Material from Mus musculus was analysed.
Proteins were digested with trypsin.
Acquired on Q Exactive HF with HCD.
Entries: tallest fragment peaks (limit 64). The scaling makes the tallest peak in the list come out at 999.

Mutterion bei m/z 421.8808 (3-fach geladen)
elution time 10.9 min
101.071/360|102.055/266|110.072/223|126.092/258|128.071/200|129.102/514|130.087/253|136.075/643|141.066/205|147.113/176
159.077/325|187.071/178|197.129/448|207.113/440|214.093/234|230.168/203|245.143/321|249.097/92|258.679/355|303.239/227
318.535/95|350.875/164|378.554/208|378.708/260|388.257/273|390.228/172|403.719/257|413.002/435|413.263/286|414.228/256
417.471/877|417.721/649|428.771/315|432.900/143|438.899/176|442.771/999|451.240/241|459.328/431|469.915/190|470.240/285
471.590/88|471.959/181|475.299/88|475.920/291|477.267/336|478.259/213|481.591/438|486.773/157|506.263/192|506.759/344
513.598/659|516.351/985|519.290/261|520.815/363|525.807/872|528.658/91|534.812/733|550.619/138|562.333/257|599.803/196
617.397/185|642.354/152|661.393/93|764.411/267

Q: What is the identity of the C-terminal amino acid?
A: K (lysine).

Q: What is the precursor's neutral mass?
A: The expression (m/z − 1.00728) × 3 evaluates to 1262.621 Da.

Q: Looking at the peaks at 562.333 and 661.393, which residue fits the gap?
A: The residue mass of valine (V) is 99.068, which matches the gap of 99.060.

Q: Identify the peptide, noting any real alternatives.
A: AYQHCVSTARK - very high, 99%

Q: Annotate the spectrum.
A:
imm(Q)	101.07
imm(H)	110.07
y1-H2O+	129.10
y1-NH3+	130.09
imm(Y)	136.08
y1+	147.11
a2+	207.11
y8++	451.24
y4+	475.30
y9-H2O++	506.26
y9-NH3++	506.76
y5+	562.33
y6+	661.39
y7+	764.41

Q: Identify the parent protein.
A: MICOS complex subunit Mic25 (Chchd6, Q91VN4), residues 262 to 272.